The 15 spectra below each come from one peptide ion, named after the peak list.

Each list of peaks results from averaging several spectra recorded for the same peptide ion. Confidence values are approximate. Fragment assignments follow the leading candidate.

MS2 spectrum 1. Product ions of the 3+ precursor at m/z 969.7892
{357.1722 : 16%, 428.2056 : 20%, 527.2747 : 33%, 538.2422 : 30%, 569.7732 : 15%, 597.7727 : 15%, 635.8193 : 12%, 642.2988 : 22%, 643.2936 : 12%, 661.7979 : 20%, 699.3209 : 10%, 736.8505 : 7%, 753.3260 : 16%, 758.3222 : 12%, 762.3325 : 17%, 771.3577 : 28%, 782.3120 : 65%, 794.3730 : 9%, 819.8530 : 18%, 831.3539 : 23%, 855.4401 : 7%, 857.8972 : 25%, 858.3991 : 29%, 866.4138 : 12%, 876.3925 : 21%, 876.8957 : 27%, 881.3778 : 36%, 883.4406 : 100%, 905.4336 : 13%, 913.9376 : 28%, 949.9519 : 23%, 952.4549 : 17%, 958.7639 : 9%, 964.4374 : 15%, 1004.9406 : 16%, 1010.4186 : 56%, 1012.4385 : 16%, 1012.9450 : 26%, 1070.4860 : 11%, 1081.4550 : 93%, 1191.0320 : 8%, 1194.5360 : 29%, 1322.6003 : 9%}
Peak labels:
  538.2422 y4
  782.3120 y6
  881.3778 y7
  1010.4186 y8
  1081.4550 y9
  1194.5360 y10
  597.7727 y10²⁺
  1322.6003 y11
  661.7979 y11²⁺
  762.3325 y13²⁺
  819.8530 y14²⁺
  876.3925 y15²⁺
  1012.9450 y17²⁺
  1191.0320 y21²⁺
  357.1722 b3
  428.2056 b4
  527.2747 b5
  642.2988 b6
  699.3209 b7
  883.4406 b9
  753.3260 b8-NH3
  866.4138 b9-NH3
  952.4549 b10-H2O
  855.4401 a9
  643.2936 b6 13C
  876.8957 y15²⁺ 13C
Match: IENAVDGAISWLDSNQLAEVDEFEDK
Estimated confidence: firm, 99%

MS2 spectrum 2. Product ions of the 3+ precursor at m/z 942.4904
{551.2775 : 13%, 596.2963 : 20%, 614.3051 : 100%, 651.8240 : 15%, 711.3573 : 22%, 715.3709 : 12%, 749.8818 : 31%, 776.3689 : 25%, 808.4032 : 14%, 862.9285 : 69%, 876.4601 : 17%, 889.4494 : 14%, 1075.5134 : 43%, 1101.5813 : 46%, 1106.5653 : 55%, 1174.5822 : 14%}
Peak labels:
  776.3689 y6
  889.4494 y7
  1075.5134 y9
  1174.5822 y10
  651.8240 y11²⁺
  749.8818 y13²⁺
  862.9285 y15²⁺
  1106.5653 y20²⁺
  614.3051 b6
  711.3573 b7
  808.4032 b8
  1101.5813 b11
  596.2963 b6-H2O
  551.2775 int PEPVQ
Match: LEAQTAPPPPVPEPVQVGEITEEELR
Estimated confidence: good, 90%

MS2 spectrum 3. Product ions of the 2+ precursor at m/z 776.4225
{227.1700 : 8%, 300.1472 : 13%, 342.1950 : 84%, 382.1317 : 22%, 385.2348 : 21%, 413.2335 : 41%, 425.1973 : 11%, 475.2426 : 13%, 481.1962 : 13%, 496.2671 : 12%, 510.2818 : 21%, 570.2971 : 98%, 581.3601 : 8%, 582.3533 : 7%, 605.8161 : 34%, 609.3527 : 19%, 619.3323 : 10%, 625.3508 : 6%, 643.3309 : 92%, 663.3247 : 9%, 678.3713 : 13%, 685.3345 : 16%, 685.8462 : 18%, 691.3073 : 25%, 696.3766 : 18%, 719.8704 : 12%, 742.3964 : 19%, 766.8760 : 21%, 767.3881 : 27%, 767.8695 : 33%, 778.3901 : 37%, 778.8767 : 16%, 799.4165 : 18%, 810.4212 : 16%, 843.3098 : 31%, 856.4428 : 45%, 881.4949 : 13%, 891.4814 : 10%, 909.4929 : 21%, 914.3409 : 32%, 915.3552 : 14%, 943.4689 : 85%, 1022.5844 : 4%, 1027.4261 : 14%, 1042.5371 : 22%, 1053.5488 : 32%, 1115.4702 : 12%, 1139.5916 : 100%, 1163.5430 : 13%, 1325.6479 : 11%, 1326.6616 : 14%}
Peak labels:
  475.2426 y5
  643.3309 y7
  742.3964 y8
  799.4165 y9
  856.4428 y10
  943.4689 y11
  1042.5371 y12
  1139.5916 y13
  570.2971 y13²⁺
  605.8161 y14²⁺
  1325.6479 y15
  663.3247 y15²⁺
  719.8704 y16²⁺
  227.1700 b2
  342.1950 b3
  413.2335 b4
  510.2818 b5
  609.3527 b6
  696.3766 b7
  810.4212 b9
  909.4929 b10
  678.3713 b7-H2O
  891.4814 b10-H2O
  385.2348 a4
  581.3601 a6
  881.4949 a10
  300.1472 int LDA
  1326.6616 y15 13C
Match: ILDAPVSGGVPAAEAGK
Estimated confidence: firm, 99%

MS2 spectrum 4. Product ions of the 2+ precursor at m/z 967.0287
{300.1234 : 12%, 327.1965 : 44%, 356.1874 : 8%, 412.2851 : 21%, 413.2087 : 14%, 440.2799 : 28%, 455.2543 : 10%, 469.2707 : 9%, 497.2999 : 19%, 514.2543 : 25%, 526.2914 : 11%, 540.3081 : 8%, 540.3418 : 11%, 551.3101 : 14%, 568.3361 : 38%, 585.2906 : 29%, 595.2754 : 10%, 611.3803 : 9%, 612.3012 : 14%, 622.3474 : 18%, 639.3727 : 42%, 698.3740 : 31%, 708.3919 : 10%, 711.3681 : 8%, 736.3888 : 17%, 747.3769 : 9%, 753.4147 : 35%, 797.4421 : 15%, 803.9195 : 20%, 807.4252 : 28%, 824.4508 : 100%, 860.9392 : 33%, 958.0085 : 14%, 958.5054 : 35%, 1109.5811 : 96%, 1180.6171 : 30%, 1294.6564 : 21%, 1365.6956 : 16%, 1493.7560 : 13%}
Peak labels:
  300.1234 y3
  413.2087 y4
  514.2543 y5
  585.2906 y6
  698.3740 y7
  797.4421 y8
  1109.5811 y11
  1180.6171 y12
  1294.6564 y13
  1365.6956 y14
  1493.7560 y16
  747.3769 y16²⁺
  803.9195 y17²⁺
  860.9392 y18²⁺
  327.1965 b3
  440.2799 b4
  497.2999 b5
  568.3361 b6
  639.3727 b7
  753.4147 b8
  824.4508 b9
  551.3101 b6-NH3
  622.3474 b7-NH3
  736.3888 b8-NH3
  807.4252 b9-NH3
  412.2851 a4
  540.3418 a6
  611.3803 a7
  958.0085 p-H2O²⁺
  958.5054 p-NH3²⁺
  356.1874 int NIGA
Match: IVNIGAANAPSQVLATLSGH
Estimated confidence: firm, 99%

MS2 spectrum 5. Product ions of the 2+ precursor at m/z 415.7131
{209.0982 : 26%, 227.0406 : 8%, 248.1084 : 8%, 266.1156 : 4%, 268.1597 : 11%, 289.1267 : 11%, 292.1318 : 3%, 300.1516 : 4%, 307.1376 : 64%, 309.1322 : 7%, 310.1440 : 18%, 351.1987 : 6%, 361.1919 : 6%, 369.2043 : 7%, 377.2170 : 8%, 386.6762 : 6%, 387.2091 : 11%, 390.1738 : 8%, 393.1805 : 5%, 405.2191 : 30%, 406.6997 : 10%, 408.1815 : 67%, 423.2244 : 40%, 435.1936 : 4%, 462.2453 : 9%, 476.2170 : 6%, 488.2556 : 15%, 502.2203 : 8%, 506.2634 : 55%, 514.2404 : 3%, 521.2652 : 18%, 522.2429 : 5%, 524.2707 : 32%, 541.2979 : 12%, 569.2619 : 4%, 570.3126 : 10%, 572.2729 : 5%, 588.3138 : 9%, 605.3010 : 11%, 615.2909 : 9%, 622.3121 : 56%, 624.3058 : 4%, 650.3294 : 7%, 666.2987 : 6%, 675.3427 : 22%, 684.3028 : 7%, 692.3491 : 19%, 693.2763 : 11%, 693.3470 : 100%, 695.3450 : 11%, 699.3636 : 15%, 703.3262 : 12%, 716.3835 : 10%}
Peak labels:
  307.1376 y2
  408.1815 y3
  521.2652 y4
  622.3121 y5
  693.3470 y6
  209.0982 b2
  310.1440 b3
  423.2244 b4
  524.2707 b5
  684.3028 b6
  289.1267 y2-H2O
  390.1738 y3-H2O
  675.3427 y6-H2O
  292.1318 b3-H2O
  405.2191 b4-H2O
  506.2634 b5-H2O
  666.2987 b6-H2O
  406.6997 p-H2O²⁺
  387.2091 int ATIT
Match: HATITC[Carbamidomethyl]K
Estimated confidence: firm, 99%

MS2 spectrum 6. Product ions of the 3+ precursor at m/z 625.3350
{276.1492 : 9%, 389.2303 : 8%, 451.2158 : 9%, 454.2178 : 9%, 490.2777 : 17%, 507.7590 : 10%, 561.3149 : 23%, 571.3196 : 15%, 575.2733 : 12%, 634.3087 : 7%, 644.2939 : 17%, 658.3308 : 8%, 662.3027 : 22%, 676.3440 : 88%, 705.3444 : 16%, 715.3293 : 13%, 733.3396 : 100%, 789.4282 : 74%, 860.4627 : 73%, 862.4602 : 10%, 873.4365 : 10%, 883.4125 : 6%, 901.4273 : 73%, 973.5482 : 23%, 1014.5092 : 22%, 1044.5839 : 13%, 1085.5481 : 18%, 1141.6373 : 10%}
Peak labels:
  276.1492 y2
  389.2303 y3
  490.2777 y4
  561.3149 y5
  676.3440 y6
  789.4282 y7
  860.4627 y8
  973.5482 y9
  1044.5839 y10
  1141.6373 y11
  571.3196 y11²⁺
  873.4365 y17²⁺
  575.2733 b5
  662.3027 b6
  733.3396 b7
  901.4273 b9
  451.2158 b9²⁺
  1014.5092 b10
  507.7590 b10²⁺
  1085.5481 b11
  658.3308 y6-H2O
  644.2939 b6-H2O
  715.3293 b7-H2O
  883.4125 b9-H2O
  634.3087 a6
  705.3444 a7
Match: KYAPDSAPALAIN[Deamidated]ATIEK
Estimated confidence: firm, 99%

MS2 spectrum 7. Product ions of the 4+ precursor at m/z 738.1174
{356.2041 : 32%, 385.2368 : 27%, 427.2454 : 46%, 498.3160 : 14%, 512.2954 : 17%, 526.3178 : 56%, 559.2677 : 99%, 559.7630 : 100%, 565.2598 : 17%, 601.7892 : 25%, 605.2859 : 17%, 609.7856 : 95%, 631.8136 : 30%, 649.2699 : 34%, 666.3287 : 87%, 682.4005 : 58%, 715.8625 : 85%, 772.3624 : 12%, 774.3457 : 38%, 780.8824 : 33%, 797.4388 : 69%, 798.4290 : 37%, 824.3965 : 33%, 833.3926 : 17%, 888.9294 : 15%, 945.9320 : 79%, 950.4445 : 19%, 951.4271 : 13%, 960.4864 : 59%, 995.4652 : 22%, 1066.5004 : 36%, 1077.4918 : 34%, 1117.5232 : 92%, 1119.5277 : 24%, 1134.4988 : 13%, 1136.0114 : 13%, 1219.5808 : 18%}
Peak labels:
  1117.5232 y10
  559.2677 y10²⁺
  609.7856 y11²⁺
  666.3287 y12²⁺
  715.8625 y13²⁺
  945.9320 y17²⁺
  995.4652 y18²⁺
  1134.4988 y20²⁺
  356.2041 b3
  427.2454 b4
  526.3178 b5
  682.4005 b7
  797.4388 b8
  960.4864 b9
  498.3160 a5
  559.7630 y10²⁺ 13C
  798.4290 b8 13C
Match: ILEAVGVDYVDESEVLTPADDAHHINK
Estimated confidence: good, 90%

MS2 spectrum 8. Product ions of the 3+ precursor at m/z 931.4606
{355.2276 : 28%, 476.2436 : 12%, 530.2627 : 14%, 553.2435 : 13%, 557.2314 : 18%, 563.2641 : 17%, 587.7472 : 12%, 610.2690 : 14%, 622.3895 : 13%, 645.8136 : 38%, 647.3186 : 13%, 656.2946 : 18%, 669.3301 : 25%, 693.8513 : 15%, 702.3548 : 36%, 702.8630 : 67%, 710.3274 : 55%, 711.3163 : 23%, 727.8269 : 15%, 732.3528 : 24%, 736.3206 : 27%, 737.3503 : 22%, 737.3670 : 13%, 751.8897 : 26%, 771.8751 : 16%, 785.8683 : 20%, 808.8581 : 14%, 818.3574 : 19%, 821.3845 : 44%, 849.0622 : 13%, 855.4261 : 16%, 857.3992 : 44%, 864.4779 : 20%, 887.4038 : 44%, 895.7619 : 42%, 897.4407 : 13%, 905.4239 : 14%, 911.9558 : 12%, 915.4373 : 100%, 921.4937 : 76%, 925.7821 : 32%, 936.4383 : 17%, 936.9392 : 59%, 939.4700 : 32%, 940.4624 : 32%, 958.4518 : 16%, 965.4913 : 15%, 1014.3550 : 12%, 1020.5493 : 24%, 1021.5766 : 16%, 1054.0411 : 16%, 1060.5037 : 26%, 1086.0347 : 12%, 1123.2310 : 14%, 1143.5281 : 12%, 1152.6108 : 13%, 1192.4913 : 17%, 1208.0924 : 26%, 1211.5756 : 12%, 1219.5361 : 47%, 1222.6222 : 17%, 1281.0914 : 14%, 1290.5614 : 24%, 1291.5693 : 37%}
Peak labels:
  476.2436 y4
  563.2641 y5
  710.3274 y6
  857.3992 y7
  958.4518 y8
  530.2627 y9²⁺
  1219.5361 y10
  610.2690 y10²⁺
  1290.5614 y11
  645.8136 y11²⁺
  751.8897 y13²⁺
  808.8581 y14²⁺
  1086.0347 y19²⁺
  355.2276 b4
  622.3895 b7
  965.4913 b10
  940.4624 y8-H2O
  905.4239 y16-H2O²⁺
  925.7821 p-NH3³⁺
  1291.5693 y11 13C
Match: LAVAPGLDNNPNNLVAC[Carbamidomethyl]TTFFSEATR
Estimated confidence: good, 90%

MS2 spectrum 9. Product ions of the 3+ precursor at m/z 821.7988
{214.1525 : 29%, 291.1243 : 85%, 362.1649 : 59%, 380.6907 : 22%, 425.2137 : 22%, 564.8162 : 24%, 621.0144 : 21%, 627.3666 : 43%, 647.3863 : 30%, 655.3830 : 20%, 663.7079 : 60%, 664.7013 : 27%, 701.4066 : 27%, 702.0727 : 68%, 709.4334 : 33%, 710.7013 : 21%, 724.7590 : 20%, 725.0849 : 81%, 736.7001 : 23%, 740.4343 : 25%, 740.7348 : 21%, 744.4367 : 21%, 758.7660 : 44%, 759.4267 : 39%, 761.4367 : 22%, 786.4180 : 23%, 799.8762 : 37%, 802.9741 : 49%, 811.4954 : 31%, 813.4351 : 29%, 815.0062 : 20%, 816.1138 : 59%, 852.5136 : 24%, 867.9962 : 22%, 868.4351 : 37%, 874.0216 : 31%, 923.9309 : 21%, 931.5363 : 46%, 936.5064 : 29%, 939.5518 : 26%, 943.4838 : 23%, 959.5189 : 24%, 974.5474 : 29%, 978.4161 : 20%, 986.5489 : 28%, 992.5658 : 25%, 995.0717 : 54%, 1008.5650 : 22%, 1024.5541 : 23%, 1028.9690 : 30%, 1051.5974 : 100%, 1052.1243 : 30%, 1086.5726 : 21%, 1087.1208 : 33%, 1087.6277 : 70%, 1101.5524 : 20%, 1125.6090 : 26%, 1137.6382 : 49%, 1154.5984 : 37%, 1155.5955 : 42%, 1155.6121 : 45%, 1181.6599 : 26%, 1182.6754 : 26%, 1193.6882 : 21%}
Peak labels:
  291.1243 y3
  362.1649 y4
  1154.5984 y11
  852.5136 b8
  1181.6599 b11
  655.3830 b12²⁺
  802.9741 b15²⁺
  995.0717 b18²⁺
  1051.5974 b19²⁺
  1087.1208 b20²⁺
  1137.6382 b21²⁺
  744.4367 b14-H2O²⁺
  986.5489 b18-NH3²⁺
  816.1138 p-NH3³⁺
  1087.6277 b20²⁺ 13C
  1155.5955 y11 13C
  1155.6121 y11 13C
  1182.6754 b11 13C
Match: ILGIVNELESLKPVVQQQIATGN
Estimated confidence: good, 90%

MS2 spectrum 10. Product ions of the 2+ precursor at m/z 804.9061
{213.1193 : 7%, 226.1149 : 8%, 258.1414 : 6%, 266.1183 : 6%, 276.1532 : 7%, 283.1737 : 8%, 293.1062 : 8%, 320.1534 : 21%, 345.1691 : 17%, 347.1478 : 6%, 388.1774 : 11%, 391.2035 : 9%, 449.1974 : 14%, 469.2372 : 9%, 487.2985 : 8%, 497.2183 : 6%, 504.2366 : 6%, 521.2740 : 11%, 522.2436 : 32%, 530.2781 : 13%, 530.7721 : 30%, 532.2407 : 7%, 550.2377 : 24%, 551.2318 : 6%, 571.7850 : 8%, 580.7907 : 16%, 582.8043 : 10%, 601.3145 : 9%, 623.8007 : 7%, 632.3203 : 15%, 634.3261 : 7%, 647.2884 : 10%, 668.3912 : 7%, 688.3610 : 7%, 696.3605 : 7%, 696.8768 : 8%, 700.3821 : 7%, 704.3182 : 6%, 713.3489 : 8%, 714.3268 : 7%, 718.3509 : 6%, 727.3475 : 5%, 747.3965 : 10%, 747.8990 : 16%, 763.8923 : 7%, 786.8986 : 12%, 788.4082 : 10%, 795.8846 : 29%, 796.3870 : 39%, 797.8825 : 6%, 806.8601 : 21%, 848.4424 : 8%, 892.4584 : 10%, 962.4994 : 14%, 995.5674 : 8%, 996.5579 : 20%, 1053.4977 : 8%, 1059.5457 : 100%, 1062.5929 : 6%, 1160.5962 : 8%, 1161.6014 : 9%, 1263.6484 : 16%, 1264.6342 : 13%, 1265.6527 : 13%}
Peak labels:
  487.2985 y5
  634.3261 y6
  747.3965 y7
  848.4424 y8
  962.4994 y10
  1059.5457 y11
  530.2781 y11²⁺
  1160.5962 y12
  580.7907 y12²⁺
  320.1534 b3
  449.1974 b4
  550.2377 b5
  647.2884 b6
  704.3182 b7
  1264.6342 b13
  521.2740 y11-H2O²⁺
  571.7850 y12-H2O²⁺
  718.3509 y14-NH3²⁺
  532.2407 b5-H2O
  522.2436 a5
  795.8846 p-H2O²⁺
  796.3870 p-NH3²⁺
  293.1062 int YE
  551.2318 b5 13C
  1161.6014 y12 13C
  1265.6527 b13 13C
Match: GVYETPGGTIM[Oxidation]AAAVR
Estimated confidence: firm, 99%

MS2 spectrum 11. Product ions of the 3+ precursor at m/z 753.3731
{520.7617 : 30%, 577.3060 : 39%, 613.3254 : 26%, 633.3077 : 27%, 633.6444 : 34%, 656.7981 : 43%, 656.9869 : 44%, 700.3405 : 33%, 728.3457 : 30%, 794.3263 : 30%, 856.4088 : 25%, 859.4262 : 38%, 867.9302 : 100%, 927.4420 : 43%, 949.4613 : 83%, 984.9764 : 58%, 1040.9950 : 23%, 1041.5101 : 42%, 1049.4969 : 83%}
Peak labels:
  728.3457 b8
  856.4088 b10
  927.4420 b11
  867.9302 b19²⁺
  949.4613 b20²⁺
  984.9764 b21²⁺
  1049.4969 b22²⁺
  859.4262 b19-NH3²⁺
  1040.9950 b22-NH3²⁺
  1041.5101 b22-NH3²⁺ 13C
Match: LANDGSGIGAALLAASHSQYAEAA
Estimated confidence: good, 90%

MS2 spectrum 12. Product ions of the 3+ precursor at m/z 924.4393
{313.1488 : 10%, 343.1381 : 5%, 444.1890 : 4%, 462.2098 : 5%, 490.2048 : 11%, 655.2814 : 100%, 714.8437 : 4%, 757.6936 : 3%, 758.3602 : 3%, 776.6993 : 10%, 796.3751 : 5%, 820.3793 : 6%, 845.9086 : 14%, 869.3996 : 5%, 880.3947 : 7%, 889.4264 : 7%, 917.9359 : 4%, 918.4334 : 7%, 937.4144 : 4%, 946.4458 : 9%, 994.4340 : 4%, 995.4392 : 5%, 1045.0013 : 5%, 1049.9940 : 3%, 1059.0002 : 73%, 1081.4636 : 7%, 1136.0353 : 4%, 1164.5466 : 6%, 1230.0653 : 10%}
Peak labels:
  313.1488 y2
  444.1890 y3
  655.2814 y6
  880.3947 y8
  937.4144 y9
  994.4340 y10
  1081.4636 y11
  714.8437 b13²⁺
  796.3751 b14²⁺
  845.9086 b15²⁺
  889.4264 b16²⁺
  917.9359 b17²⁺
  946.4458 b18²⁺
  1059.0002 b20²⁺
  1136.0353 b22²⁺
  1164.5466 b23²⁺
  1230.0653 b24²⁺
  1049.9940 b20-H2O²⁺
  343.1381 int PGGM
  490.2048 int PGGMF
  918.4334 b17²⁺ 13C
  995.4392 y10 13C
Match: HSLPGWTVQGHVEYVSGGPQPGGMFF
Estimated confidence: good, 90%

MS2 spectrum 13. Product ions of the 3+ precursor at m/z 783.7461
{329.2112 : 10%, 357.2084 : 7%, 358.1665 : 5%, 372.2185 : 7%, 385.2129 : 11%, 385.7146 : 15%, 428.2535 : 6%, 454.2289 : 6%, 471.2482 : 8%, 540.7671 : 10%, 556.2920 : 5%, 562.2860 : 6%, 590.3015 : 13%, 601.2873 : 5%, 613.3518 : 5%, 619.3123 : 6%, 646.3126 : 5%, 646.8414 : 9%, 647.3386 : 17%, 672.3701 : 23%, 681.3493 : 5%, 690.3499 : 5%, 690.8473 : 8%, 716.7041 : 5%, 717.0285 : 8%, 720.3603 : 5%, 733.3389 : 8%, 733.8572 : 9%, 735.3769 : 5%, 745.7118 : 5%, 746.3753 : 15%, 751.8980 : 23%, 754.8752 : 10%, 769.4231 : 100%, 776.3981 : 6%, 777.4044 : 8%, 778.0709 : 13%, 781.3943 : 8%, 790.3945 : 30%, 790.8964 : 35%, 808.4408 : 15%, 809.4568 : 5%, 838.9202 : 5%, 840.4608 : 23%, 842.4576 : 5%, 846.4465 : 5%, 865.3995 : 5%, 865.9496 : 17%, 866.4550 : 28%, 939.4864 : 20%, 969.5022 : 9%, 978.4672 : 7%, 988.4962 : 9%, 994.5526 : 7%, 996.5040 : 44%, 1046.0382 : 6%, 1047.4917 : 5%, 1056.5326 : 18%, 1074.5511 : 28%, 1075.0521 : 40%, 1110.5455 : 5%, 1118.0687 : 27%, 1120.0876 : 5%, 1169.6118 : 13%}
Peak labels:
  428.2535 y4
  672.3701 y6
  769.4231 y7
  385.2129 y7²⁺
  840.4608 y8
  969.5022 y9
  1056.5326 y10
  1169.6118 y11
  751.8980 y14²⁺
  808.4408 y15²⁺
  865.9496 y16²⁺
  939.4864 y17²⁺
  1075.0521 y20²⁺
  717.0285 y20³⁺
  357.2084 b4
  619.3123 b6
  647.3386 b12²⁺
  690.8473 b13²⁺
  790.8964 b15²⁺
  988.4962 y18-NH3²⁺
  454.2289 b5-H2O
  601.2873 b6-H2O
  746.3753 b14-H2O²⁺
  329.2112 a4
  778.0709 p-NH3³⁺
  866.4550 y16²⁺ 13C
Match: ISGVN[Deamidated]FDLPHVISEAPPFPGVR
Estimated confidence: firm, 99%

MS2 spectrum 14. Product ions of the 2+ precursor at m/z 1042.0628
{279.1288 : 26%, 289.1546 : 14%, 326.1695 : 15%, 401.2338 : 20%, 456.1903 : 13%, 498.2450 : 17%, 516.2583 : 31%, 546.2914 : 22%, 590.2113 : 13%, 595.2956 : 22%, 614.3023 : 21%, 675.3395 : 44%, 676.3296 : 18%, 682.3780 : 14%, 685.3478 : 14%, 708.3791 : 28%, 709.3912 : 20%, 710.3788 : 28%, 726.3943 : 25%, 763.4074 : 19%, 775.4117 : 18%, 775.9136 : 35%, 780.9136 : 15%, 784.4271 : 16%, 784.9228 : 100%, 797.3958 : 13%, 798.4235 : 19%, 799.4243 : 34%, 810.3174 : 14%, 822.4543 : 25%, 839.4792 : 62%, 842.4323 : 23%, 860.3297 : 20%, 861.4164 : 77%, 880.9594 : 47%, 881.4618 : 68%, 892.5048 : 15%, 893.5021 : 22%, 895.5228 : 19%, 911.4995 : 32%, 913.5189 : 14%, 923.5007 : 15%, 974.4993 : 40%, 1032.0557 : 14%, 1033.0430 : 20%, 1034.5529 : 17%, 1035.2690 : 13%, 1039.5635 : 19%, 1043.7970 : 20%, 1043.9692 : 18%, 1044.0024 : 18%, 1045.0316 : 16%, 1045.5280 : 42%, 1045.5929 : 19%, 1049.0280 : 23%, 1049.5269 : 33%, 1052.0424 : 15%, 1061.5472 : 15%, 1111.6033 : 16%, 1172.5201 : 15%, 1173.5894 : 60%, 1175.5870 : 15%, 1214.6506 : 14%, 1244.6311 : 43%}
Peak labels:
  289.1546 y2
  546.2914 y5
  675.3395 y6
  861.4164 y7
  974.4993 y8
  1045.5280 y9
  1173.5894 y10
  1244.6311 y11
  784.4271 y14²⁺
  401.2338 b4
  516.2583 b5
  726.3943 b7
  839.4792 b8
  614.3023 y11-NH3²⁺
  775.4117 y14-H2O²⁺
  775.9136 y14-NH3²⁺
  498.2450 b5-H2O
  595.2956 b6-H2O
  708.3791 b7-H2O
  892.5048 b9-H2O
  1033.0430 p-H2O²⁺
  326.1695 int DPL
  709.3912 b7-H2O 13C
Match: ISVTDPLLAQAIWESGINR
Estimated confidence: firm, 99%

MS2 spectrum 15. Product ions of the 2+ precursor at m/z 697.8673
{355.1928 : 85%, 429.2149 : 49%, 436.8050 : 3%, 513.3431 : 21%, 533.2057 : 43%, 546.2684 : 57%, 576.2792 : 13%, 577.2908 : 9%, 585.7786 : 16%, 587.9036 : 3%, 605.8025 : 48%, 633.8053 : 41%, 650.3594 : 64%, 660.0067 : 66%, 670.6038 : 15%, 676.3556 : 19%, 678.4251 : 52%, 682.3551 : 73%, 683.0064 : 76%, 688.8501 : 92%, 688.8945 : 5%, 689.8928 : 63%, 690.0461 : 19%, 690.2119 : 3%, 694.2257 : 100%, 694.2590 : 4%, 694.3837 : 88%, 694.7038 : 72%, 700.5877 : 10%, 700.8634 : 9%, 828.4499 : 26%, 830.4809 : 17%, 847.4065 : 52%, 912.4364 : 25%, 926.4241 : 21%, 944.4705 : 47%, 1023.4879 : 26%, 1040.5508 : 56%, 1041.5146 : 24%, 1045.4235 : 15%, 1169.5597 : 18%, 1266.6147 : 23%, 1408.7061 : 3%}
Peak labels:
  513.3431 y4
  828.4499 y7
  1169.5597 y10
  1266.6147 y11
  633.8053 y11²⁺
  355.1928 b3
  1023.4879 y9-NH3
  576.2792 y10-H2O²⁺
  688.8501 p-H2O²⁺
Match: KPEPDEADRPLK
Estimated confidence: good, 90%

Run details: The sample was obtained from Zea mays. The fragmentation method was CID.